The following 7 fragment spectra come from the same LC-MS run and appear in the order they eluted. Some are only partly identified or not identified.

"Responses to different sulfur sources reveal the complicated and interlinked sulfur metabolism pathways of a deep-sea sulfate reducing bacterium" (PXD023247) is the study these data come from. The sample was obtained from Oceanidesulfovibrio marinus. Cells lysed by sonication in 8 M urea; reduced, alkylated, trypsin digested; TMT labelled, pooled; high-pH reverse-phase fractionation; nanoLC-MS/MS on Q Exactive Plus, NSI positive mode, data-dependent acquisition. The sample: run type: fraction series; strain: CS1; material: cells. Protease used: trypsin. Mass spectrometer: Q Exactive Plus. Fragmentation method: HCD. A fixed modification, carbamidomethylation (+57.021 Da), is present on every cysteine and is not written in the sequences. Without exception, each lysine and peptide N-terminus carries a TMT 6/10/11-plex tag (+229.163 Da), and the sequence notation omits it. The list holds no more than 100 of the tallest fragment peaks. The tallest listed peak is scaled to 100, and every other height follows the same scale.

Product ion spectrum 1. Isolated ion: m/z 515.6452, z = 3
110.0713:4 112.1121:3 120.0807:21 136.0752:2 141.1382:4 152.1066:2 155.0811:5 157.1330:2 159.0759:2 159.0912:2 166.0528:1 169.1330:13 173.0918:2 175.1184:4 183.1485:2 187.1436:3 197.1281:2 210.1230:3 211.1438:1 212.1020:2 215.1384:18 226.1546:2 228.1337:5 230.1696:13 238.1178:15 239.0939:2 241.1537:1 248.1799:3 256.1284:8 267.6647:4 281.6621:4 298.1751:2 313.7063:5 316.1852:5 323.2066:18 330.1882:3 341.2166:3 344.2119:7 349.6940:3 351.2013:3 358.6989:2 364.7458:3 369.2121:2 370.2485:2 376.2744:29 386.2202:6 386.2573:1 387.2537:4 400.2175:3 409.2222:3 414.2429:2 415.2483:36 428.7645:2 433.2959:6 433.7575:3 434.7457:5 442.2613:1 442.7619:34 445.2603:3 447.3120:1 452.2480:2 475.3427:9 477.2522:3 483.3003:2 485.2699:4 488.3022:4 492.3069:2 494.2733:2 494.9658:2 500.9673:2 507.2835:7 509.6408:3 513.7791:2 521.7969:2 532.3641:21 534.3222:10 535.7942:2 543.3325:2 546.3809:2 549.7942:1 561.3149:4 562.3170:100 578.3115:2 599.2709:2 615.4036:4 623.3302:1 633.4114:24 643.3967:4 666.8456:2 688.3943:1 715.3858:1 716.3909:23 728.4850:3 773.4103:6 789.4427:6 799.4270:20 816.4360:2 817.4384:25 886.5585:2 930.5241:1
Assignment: NAFPGTIT[-18.0106]GVK
Est. probability: 0.55
Lower-ranked matches: NAFPGT[-18.0106]ITGVK (confidence 0.15)
Fragment matches for the first candidate: 562.3170 = b3, 415.2483 = b2, 376.2744 = y1, 817.4384 = b6, 716.3909 = b5, 532.3641 = y3, 120.0807 = F immonium, 799.4270 = b6-H2O, 215.1384 = internal TI, 238.1178 = internal PGT-H2O, 169.1330 = internal IT[-18.0106]-CO, 230.1696 = tag ion, 534.3222 = a3, 475.3427 = y2, 256.1284 = internal PGT, 344.2119 = b1, 789.4427 = a6, 155.0811 = internal PG, 615.4036 = y4, 387.2537 = a2, 728.4850 = y5, 187.1436 = internal TI-CO, 509.6408 = prec-H2O^3, 364.7458 = y5^2, 886.5585 = y7, 298.1751 = internal TIT[-18.0106], 492.3069 = y8^2, 197.1281 = internal IT[-18.0106], 369.2121 = internal PGTI, 159.0759 = internal GT, 452.2480 = internal PGTIT[-18.0106], 483.3003 = y8-H2O^2, 688.3943 = a5, 930.5241 = b7

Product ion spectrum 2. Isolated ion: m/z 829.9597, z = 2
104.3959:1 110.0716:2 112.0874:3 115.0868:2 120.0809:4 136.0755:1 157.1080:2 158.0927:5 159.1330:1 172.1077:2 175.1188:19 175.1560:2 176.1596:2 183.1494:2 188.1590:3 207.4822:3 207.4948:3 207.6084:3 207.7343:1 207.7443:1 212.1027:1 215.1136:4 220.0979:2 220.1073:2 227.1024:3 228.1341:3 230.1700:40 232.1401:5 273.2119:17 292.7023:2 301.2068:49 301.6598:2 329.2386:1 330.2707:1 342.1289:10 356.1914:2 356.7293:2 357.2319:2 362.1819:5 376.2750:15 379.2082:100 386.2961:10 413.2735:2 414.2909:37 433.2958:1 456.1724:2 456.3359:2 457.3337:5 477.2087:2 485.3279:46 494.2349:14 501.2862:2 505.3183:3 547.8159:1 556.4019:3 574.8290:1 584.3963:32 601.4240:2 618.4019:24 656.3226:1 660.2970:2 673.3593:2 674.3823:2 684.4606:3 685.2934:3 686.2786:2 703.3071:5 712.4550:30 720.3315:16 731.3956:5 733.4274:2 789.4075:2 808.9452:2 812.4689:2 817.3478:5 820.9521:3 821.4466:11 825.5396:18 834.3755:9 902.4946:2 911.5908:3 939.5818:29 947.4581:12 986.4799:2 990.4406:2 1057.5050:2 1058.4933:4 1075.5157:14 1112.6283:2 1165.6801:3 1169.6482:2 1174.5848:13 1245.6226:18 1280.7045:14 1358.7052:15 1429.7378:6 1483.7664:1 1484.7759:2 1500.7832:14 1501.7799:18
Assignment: ALAVQLNPEDFGR
Est. probability: 0.99
Calculated mass: 1657.8991 Da
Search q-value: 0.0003
Source protein: CBS domain-containing protein (DQK91_06255, A0A6P1ZJS4)
Residues the ladder does not order: P8-E9
Fragment matches: 379.2082 = y3, 301.2068 = b1, 485.3279 = b3, 230.1700 = tag ion, 414.2909 = b2, 584.3963 = b4, 712.4550 = b5, 939.5818 = b7, 175.1188 = y1, 1245.6226 = y11, 825.5396 = b6, 273.2119 = a1, 720.3315 = y6, 1358.7052 = y12, 494.2349 = y4, 1280.7045 = b10, 1075.5157 = y9, 1174.5848 = y10, 947.4581 = y8, 821.4466 = prec-NH3^2, 342.1289 = internal PED, 386.2961 = a2, 834.3755 = y7, 457.3337 = a3, 817.3478 = y7-NH3, 703.3071 = y6-NH3, 232.1401 = y2, 362.1819 = y3-NH3, 158.0927 = y1-NH3, 215.1136 = y2-NH3, 1058.4933 = y9-NH3, 120.0809 = F immonium, 820.9521 = prec-H2O^2, 1165.6801 = b9, 556.4019 = a4, 911.5908 = a7, 112.0874 = R-NH3 immonium, 684.4606 = a5, 228.1341 = internal VQ, 227.1024 = internal PE, 157.1080 = y1-H2O, 456.1724 = internal NPED, 477.2087 = y4-NH3, 1057.5050 = y9-H2O, 356.1914 = internal QLN, 212.1027 = internal NP

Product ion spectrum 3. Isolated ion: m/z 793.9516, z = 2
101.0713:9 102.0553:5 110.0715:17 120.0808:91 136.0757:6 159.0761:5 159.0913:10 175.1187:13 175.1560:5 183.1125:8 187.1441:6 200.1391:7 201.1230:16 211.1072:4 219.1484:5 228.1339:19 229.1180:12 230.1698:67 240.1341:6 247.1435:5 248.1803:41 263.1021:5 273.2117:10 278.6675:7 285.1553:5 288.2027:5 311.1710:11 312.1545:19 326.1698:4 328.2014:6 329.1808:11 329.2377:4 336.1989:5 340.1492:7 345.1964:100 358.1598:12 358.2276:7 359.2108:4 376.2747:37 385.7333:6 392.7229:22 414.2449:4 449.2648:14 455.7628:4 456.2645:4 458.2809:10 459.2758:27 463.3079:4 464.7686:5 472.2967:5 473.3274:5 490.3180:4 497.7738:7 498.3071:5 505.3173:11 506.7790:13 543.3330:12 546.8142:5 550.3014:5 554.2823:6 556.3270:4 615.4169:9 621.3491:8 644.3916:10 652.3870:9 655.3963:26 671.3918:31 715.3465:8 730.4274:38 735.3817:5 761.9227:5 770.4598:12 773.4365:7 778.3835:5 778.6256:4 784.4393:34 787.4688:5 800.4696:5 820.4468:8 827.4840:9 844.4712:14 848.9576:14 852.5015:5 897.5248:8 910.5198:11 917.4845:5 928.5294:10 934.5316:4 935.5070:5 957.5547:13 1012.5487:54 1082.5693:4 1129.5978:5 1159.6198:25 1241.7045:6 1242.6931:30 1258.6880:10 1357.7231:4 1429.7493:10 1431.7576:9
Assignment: N[+0.9840]LYNSLFEK
Est. probability: 0.90
Calculated mass: 1585.8758 Da
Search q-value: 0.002
Residues the ladder does not order: S5-L6
Fragment matches: 345.1964 = b1, 120.0808 = F immonium, 230.1698 = tag ion, 376.2747 = y1, 1242.6931 = y8, 505.3173 = y2, 458.2809 = b2, 652.3870 = y3, 621.3491 = b3, 136.0757 = Y immonium, 917.4845 = b6-H2O, 935.5070 = b6, 852.5015 = y5, 1129.5978 = y7, 735.3817 = b4, 102.0553 = E immonium, 1082.5693 = b7

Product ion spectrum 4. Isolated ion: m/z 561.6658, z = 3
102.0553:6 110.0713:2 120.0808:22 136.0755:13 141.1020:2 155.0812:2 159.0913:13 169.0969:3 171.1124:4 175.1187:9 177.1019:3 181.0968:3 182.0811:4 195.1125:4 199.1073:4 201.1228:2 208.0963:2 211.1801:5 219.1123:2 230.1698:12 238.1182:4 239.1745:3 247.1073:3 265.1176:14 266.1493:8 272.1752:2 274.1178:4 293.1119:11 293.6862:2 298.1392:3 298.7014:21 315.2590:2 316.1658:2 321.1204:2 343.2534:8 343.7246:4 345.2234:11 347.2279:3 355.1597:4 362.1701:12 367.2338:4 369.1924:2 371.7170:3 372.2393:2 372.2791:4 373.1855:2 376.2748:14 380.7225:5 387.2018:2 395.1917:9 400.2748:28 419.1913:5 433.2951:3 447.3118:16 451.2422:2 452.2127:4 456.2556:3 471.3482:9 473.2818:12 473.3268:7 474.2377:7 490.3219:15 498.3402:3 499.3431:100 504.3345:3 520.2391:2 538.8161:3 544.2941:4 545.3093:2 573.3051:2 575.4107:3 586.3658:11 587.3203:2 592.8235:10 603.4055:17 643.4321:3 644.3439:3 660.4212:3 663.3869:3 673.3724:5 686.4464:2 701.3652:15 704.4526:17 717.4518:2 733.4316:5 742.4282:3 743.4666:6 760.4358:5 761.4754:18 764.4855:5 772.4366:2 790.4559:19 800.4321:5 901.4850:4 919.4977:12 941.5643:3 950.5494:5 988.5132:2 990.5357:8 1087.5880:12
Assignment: GLVPPAEGFLQGLR
Est. probability: 0.98
Calculated mass: 1681.9718 Da
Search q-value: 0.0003
Source protein: Glutamate-1-semialdehyde 2,1-aminomutase (hemL, A0A6P1ZE28)
Residues the ladder does not order: G1-L2, G12-L13
Fragment matches: 499.3431 = b3, 400.2748 = b2, 120.0808 = F immonium, 790.4559 = y7, 919.4977 = y8, 230.1698 = tag ion, 473.2818 = y4, 1087.5880 = y10, 586.3658 = y5, 345.2234 = y3, 592.8235 = y11^2, 471.3482 = a3, 175.1187 = y1, 395.1917 = internal PPAE, 990.5357 = y9, 266.1493 = internal PPA, 102.0553 = E immonium, 950.5494 = b8, 733.4316 = y6, 764.4855 = b6, 452.2127 = internal PPAEG, 372.2791 = a2, 901.4850 = y8-H2O, 171.1124 = internal GL, 544.2941 = y10^2, 195.1125 = internal PP, 355.1597 = internal PAEG, 298.1392 = internal PAE, 169.0969 = internal PA, 456.2556 = y4-NH3, 451.2422 = y8-H2O^2, 141.1020 = internal PA-CO, 293.6862 = y5^2

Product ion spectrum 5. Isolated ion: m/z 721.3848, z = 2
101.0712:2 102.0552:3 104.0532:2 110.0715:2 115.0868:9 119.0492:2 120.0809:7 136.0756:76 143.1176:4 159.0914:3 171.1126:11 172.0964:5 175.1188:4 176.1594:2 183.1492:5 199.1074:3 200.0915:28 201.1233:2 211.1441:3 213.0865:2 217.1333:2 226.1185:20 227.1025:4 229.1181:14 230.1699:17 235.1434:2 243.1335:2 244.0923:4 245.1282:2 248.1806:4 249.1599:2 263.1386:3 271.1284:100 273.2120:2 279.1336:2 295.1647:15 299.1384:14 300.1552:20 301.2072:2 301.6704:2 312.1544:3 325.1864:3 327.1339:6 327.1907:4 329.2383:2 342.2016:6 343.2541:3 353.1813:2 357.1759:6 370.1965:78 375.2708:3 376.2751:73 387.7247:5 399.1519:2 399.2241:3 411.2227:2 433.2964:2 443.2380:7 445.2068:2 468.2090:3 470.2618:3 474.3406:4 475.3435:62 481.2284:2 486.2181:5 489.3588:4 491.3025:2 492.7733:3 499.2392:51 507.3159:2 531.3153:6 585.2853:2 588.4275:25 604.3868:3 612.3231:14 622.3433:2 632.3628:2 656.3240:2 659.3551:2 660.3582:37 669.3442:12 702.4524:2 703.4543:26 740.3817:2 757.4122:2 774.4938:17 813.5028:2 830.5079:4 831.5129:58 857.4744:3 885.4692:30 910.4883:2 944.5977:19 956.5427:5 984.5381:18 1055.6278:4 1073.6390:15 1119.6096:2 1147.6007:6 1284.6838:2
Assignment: LGMEPQVYYL
Est. probability: 0.80
Fragment matches: 136.0756 = Y immonium, 660.3582 = b4, 885.4692 = b6, 984.5381 = b7, 230.1699 = tag ion, 295.1647 = y2, 531.3153 = b3, 1147.6007 = b8, 956.5427 = a7, 102.0552 = E immonium, 857.4744 = a6, 343.2541 = b1, 632.3628 = a4, 104.0532 = M immonium, 101.0712 = Q immonium, 757.4122 = b5, 1119.6096 = a8

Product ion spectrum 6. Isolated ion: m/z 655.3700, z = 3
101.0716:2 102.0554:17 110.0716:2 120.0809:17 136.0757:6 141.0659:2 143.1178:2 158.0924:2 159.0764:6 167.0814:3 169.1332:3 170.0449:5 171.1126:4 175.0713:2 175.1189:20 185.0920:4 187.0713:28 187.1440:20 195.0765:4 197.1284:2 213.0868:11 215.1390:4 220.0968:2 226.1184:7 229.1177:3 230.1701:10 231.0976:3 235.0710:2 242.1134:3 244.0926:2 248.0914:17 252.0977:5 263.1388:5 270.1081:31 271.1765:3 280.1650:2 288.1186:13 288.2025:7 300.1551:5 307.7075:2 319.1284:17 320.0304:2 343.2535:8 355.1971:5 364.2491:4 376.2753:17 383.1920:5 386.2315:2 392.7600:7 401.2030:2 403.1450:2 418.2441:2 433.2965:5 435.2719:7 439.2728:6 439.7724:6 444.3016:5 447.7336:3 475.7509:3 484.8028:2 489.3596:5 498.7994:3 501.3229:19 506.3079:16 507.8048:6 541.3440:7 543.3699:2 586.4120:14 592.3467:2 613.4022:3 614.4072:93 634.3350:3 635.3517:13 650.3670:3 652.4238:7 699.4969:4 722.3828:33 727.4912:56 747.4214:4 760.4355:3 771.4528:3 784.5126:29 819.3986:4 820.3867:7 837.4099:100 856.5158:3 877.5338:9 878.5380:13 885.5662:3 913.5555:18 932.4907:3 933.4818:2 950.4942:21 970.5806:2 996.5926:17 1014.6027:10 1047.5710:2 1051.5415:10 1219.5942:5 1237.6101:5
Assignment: LTGLIGETLN[+0.9840]SEAFLR
Est. probability: 0.99
Calculated mass: 1963.0829 Da
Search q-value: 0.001
Source protein: Alpha-1,4 glucan phosphorylase (DQK91_00720, A0A6P1ZKK9)
Residues the ladder does not order: none
Fragment matches: 837.4099 = y7, 614.4072 = b4, 727.4912 = b5, 722.3828 = y6, 270.1081 = internal GET-H2O, 784.5126 = b6, 187.0713 = internal GE, 950.4942 = y8, 175.1189 = y1, 187.1440 = internal TL-CO, 501.3229 = b3, 913.5555 = b7, 102.0554 = E immonium, 120.0809 = F immonium, 996.5926 = b8-H2O, 506.3079 = y4, 586.4120 = a4, 635.3517 = y5, 288.1186 = internal GET, 213.0868 = internal ET-H2O, 1051.5415 = y9, 1014.6027 = b8, 230.1701 = tag ion, 343.2535 = b1, 435.2719 = y3, 288.2025 = y2, 820.3867 = y7-NH3, 159.0764 = internal TG, 300.1551 = internal IGE, 1237.6101 = y11, 1219.5942 = y11-H2O, 444.3016 = b2, 699.4969 = a5, 819.3986 = y7-H2O, 171.1126 = internal GL, 215.1390 = internal TL, 271.1765 = y2-NH3, 932.4907 = y8-H2O, 475.7509 = y8^2, 229.1177 = internal LN[+0.9840], 885.5662 = a7, 231.0976 = internal ET, 158.0924 = y1-NH3, 197.1284 = internal TL-H2O, 141.0659 = internal TG-H2O, 418.2441 = y3-NH3, 403.1450 = internal N[+0.9840]SEA, 143.1178 = internal GL-CO, 401.2030 = internal IGET

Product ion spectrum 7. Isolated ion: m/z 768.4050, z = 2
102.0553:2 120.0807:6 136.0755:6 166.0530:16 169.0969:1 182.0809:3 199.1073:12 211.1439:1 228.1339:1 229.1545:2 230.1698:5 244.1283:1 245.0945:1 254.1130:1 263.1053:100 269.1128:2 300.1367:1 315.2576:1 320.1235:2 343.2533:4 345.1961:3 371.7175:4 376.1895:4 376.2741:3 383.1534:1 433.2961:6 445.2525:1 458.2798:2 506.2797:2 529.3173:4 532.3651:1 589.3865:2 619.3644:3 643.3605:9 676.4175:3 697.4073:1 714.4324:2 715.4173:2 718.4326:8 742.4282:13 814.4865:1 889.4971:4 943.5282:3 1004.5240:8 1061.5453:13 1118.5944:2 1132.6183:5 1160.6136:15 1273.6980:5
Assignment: DLANVFDGVIPM[+15.9949]
Est. probability: 0.99
Calculated mass: 1534.7904 Da
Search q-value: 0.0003
Residues the ladder does not order: none
Fragment matches: 263.1053 = y2, 166.0530 = y1, 1160.6136 = b9, 742.4282 = b5, 1061.5453 = b8, 199.1073 = y2-CH4SO, 643.3605 = b4, 1004.5240 = b7, 120.0807 = F immonium, 1273.6980 = b10, 230.1698 = tag ion, 1132.6183 = a9, 376.1895 = y3, 529.3173 = b3, 889.4971 = b6, 345.1961 = b1, 458.2798 = b2, 320.1235 = internal FDG, 714.4324 = a5, 102.0553 = y1-CH4SO, 245.0945 = y2-H2O, 211.1439 = internal IP